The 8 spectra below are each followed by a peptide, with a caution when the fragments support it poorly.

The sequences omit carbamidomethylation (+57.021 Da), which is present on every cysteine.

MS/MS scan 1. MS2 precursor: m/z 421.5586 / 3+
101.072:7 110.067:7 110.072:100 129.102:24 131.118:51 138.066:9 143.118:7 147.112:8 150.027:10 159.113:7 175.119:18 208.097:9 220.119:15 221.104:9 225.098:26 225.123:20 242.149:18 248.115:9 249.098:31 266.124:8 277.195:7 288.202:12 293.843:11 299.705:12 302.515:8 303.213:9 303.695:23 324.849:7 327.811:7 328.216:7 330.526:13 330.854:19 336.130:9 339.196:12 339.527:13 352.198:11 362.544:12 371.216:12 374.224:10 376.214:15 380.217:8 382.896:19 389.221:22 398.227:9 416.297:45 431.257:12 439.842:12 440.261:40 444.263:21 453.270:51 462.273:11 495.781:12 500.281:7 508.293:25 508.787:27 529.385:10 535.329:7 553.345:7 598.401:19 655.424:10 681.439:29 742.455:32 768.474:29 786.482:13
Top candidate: LQHSTS(+79.97)ILRK (probable)
Organism: Homo sapiens; Residues the ladder does not order: L1-Q2, H3-S6
Assigned peaks:
* 147.112 = y1
* 303.213 = y2
* 416.297 = y3
* 529.385 = y4
* 242.149 = b2
* 129.102 = y1-H2O
* 598.401 = y5-H3PO4
* 299.705 = y5-H3PO4 2+
* 786.482 = y7-H3PO4
* 462.273 = y8-H3PO4 2+
* 225.123 = b2-NH3
* 101.072 = Q immonium
* 110.072 = H immonium

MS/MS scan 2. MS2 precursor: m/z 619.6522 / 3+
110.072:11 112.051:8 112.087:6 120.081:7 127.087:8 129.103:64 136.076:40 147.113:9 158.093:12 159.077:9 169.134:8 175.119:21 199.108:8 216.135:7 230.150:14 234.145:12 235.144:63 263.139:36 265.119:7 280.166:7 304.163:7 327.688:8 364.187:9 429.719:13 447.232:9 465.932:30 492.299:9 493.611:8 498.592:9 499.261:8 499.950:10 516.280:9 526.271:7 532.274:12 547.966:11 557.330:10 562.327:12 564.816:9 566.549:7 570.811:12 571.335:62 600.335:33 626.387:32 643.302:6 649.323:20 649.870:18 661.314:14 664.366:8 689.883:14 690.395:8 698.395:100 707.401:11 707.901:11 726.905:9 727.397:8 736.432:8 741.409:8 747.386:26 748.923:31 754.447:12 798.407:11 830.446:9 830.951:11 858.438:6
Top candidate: VYTPVASRQS(+79.97)LKQGSR (uncertain); VYTPVAS(+79.97)RQSLKQGSR (outside chance); VYTPVASRQSLKQGS(+79.97)R (outside chance)
Organism: Homo sapiens
Assigned peaks, taking the likeliest candidate:
* 175.119 = y1
* 447.232 = y4
* 649.323 = y11 2+
* 747.386 = y13 2+
* 498.592 = y13 3+
* 532.274 = y14 3+
* 263.139 = b2
* 364.187 = b3
* 798.407 = b14 2+
* 158.093 = y1-NH3
* 564.816 = y10-H3PO4 2+
* 600.335 = y11-H3PO4 2+
* 649.870 = y12-H3PO4 2+
* 698.395 = y13-H3PO4 2+
* 748.923 = y14-H3PO4 2+
* 830.446 = y15-H3PO4 2+
* 235.144 = a2
* 159.077 = internal AS
* 199.108 = internal TP
* 265.119 = internal YT
* 112.087 = R-NH3 immonium
* 136.076 = Y immonium
* 830.951 = y15-H3PO4 2+ M+1

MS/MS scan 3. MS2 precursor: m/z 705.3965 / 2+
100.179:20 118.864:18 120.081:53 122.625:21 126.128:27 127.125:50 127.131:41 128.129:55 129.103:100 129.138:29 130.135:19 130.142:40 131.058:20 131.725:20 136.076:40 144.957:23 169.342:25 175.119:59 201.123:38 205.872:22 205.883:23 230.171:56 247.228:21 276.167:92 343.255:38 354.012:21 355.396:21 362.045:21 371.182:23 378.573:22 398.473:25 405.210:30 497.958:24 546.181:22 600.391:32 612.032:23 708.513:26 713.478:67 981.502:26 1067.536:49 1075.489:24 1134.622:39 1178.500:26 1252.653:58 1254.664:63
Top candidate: none found

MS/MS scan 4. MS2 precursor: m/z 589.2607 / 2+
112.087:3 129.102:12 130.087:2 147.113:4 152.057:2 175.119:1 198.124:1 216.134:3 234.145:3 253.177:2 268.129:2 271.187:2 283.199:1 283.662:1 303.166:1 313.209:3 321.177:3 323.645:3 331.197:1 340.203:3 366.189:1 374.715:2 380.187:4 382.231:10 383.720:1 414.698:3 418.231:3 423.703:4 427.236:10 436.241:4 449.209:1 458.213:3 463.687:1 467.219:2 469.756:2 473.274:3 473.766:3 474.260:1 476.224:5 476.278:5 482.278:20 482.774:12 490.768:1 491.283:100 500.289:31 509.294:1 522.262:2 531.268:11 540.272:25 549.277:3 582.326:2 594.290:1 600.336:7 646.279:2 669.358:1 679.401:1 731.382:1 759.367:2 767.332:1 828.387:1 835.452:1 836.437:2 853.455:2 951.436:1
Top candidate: RRS(+79.97)PS(+79.97)LSSK (probable); RRS(+79.97)PSLS(+79.97)SK (outside chance)
Organism: Homo sapiens; Residues the ladder does not order: S3-L6
Assigned peaks, taking the likeliest candidate:
* 147.113 = y1
* 234.145 = y2
* 321.177 = y3
* 313.209 = b2
* 129.102 = y1-H2O
* 130.087 = y1-NH3
* 216.134 = y2-H2O
* 303.166 = y3-H2O
* 600.336 = y6-H3PO4
* 767.332 = y7-H3PO4
* 382.231 = b3-H3PO4
* 646.279 = b5-H3PO4
* 323.645 = b5-H3PO4 2+
* 759.367 = b6-H3PO4
* 380.187 = b6-H3PO4 2+
* 423.703 = b7-H3PO4 2+
* 463.687 = b7-H2O 2+
* 467.219 = b8-H3PO4 2+
* 540.272 = parent-H3PO4 2+
* 112.087 = R-NH3 immonium

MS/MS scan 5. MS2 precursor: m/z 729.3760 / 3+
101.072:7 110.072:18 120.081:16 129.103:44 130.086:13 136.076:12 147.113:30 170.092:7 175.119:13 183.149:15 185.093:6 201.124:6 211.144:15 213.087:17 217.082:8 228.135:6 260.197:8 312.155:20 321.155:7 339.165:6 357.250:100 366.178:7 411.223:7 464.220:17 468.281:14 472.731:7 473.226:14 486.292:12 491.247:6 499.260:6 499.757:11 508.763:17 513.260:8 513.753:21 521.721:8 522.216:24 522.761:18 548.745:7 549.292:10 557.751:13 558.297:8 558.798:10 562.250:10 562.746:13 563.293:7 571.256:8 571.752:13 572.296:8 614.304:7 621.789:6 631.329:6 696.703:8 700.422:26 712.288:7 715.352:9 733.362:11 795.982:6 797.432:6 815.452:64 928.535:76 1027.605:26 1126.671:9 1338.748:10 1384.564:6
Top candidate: QSSVKHT(+79.97)PDVVLDTLEPLK (favoured); QS(+79.97)SVKHTPDVVLDTLEPLK (outside chance); QSS(+79.97)VKHTPDVVLDTLEPLK (outside chance)
Organism: Homo sapiens
Assigned peaks, taking the likeliest candidate:
* 147.113 = y1
* 260.197 = y2
* 357.250 = y3
* 486.292 = y4
* 700.422 = y6
* 815.452 = y7
* 928.535 = y8
* 1027.605 = y9
* 1126.671 = y10
* 1338.748 = y12
* 129.103 = y1-H2O
* 130.086 = y1-NH3
* 468.281 = y4-H2O
* 521.721 = b9-H2O 2+
* 522.216 = b9-NH3 2+
* 571.256 = b10-H2O 2+
* 571.752 = b10-NH3 2+
* 101.072 = a1
* 183.149 = internal PL-CO
* 185.093 = internal PD-CO
* 211.144 = internal PL
* 213.087 = internal PD
* 217.082 = internal DT
* 312.155 = internal PDV
* 411.223 = internal PDVV
* 110.072 = H immonium

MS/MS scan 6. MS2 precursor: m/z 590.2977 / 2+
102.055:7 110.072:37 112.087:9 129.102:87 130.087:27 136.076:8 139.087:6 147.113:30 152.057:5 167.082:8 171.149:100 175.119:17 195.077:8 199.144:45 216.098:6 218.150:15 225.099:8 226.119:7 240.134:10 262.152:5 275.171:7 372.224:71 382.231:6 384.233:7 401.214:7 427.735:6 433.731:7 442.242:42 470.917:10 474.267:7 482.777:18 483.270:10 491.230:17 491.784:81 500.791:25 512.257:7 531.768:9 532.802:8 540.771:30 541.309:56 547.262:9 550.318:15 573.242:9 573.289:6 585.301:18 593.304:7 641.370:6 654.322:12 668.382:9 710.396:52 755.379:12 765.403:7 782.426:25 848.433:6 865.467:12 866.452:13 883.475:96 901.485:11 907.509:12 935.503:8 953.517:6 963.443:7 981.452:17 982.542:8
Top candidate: VVTNARS(+79.97)PGAK (secure)
Organism: Homo sapiens; Residues the ladder does not order: T3-R6
Assigned peaks:
* 147.113 = y1
* 218.150 = y2
* 275.171 = y3
* 372.224 = y4
* 981.452 = y9
* 491.230 = y9 2+
* 199.144 = b2
* 641.370 = b6
* 129.102 = y1-H2O
* 130.087 = y1-NH3
* 668.382 = y7-H3PO4
* 782.426 = y8-H3PO4
* 883.475 = y9-H3PO4
* 963.443 = y9-H2O
* 442.242 = y9-H3PO4 2+
* 982.542 = y10-H3PO4
* 710.396 = b7-H3PO4
* 935.503 = b10-H3PO4
* 171.149 = a2
* 541.309 = parent-H3PO4 2+
* 216.098 = internal TN
* 226.119 = internal PGA
* 112.087 = R-NH3 immonium

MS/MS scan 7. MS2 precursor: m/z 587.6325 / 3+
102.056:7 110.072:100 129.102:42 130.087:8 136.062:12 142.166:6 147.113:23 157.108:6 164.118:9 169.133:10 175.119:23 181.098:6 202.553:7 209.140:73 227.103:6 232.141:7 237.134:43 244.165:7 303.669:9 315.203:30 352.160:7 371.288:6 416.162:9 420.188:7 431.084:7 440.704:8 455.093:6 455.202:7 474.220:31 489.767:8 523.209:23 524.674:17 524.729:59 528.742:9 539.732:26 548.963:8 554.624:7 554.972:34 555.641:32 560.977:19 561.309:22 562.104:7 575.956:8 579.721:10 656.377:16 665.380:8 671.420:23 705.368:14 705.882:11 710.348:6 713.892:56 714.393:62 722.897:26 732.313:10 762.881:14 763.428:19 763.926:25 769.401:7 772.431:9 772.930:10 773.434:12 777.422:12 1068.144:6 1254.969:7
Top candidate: none found

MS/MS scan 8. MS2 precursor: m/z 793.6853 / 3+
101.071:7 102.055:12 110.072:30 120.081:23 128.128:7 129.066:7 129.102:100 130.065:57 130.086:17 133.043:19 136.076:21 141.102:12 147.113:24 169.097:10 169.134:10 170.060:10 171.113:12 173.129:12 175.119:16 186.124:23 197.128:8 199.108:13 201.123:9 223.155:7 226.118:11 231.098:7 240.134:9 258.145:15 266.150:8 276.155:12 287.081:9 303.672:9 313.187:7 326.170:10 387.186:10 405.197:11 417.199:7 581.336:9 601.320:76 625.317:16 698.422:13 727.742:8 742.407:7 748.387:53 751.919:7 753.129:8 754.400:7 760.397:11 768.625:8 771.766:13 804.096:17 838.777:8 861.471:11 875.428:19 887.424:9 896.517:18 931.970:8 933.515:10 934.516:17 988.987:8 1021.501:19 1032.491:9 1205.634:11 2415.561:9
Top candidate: GSCNLSRVDS(+79.97)TTCLFPVEEK (uncertain); GSCNLSRVDST(+79.97)TCLFPVEEK (outside chance); GSCNLS(+79.97)RVDSTTCLFPVEEK (outside chance); GSCNLSRVDSTT(+79.97)CLFPVEEK (outside chance)
Organism: Homo sapiens
Assigned peaks, taking the likeliest candidate:
* 147.113 = y1
* 276.155 = y2
* 405.197 = y3
* 601.320 = y5
* 748.387 = y6
* 861.471 = y7
* 1021.501 = y8
* 129.102 = y1-H2O
* 130.086 = y1-NH3
* 258.145 = y2-H2O
* 387.186 = y3-H2O
* 875.428 = y15-H3PO4 2+
* 931.970 = y16-H3PO4 2+
* 988.987 = y17-H3PO4 2+
* 287.081 = b3-H2O
* 326.170 = internal PVE
* 102.055 = E immonium
* 120.081 = F immonium
* 133.043 = C(cam) immonium

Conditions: The sample material stems from Homo sapiens. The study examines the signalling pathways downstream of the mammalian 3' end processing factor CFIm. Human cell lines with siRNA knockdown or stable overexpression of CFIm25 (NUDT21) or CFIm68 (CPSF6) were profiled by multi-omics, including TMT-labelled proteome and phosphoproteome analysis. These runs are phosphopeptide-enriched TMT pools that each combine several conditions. The data come from Q Exactive HF.